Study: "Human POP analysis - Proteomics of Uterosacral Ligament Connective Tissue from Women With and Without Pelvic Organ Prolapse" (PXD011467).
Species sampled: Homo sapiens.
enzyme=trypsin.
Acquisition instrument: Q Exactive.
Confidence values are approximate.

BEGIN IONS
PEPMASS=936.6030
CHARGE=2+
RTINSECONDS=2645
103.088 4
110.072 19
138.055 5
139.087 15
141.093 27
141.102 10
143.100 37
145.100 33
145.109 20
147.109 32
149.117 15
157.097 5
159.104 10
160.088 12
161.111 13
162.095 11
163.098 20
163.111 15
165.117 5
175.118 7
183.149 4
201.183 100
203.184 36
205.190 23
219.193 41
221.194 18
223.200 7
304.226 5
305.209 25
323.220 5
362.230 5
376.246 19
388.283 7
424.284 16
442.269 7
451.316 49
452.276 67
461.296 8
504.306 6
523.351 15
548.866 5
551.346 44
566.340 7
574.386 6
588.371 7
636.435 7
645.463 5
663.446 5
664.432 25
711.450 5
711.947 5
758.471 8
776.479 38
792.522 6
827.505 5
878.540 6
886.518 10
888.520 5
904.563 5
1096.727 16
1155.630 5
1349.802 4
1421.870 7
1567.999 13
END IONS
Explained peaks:
- 451.32: y1 +K(+304.21)
- 566.34: y2 +D
- 776.48: y4 +PI
- 452.28: b1 +(+304.21)-F
- 551.35: b2 +V
- 664.43: b3 +I
- 1096.73: b4 +K(+304.21)
- 548.87: b4 2+
- 1421.87: b7 +PID
- 711.45: b7 2+
- 758.47: y4-H2O
- 424.28: a1
- 523.35: a2
- 636.44: a3
- 305.21: intact tag
- 711.95: b7 2+ M+1
Putative peptide: (+304.21)-FVIK(+304.21)PIDK(+304.21)
ID confidence: 0.98
Could also be: n/a
Modified residues: an iTRAQ 8-plex tag on the N-terminus, an iTRAQ 8-plex tag on K4 and an iTRAQ 8-plex tag on K8
Chemical formula: C68[13C]21H150N19[15N]3O20
Precursor mass error: -5.2 ppm
Explained intensity: 33%
Cleavages seen: 6 of 7
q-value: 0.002
Order taken from the database: P5-I6